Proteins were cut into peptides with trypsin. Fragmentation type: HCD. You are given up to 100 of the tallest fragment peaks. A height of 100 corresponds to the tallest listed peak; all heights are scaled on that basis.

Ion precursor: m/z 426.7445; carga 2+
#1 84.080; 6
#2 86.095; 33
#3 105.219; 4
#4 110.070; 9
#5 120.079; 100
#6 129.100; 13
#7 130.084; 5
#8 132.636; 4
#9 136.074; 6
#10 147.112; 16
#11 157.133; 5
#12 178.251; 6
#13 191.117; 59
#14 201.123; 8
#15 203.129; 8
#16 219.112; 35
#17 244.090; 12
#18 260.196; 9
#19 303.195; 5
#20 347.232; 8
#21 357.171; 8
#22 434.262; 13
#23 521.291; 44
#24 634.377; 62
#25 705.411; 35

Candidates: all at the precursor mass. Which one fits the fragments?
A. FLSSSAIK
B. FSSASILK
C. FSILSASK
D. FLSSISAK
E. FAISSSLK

Candidate E. b and y ions with a match: 3 for A, 3 for B, 2 for C, 2 for D and 8 for E.

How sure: very strong
Peak assignments: 120.079 = F immonium, 634.377 = y6, 191.117 = a2, 521.291 = y5, 705.411 = y7, 219.112 = b2, 86.095 = L/I immonium, 147.112 = y1, 434.262 = y4, 129.100 = y1-H2O, 260.196 = y2, 201.123 = internal IS, 347.232 = y3, 84.080 = K-NH3 immonium, 130.084 = y1-NH3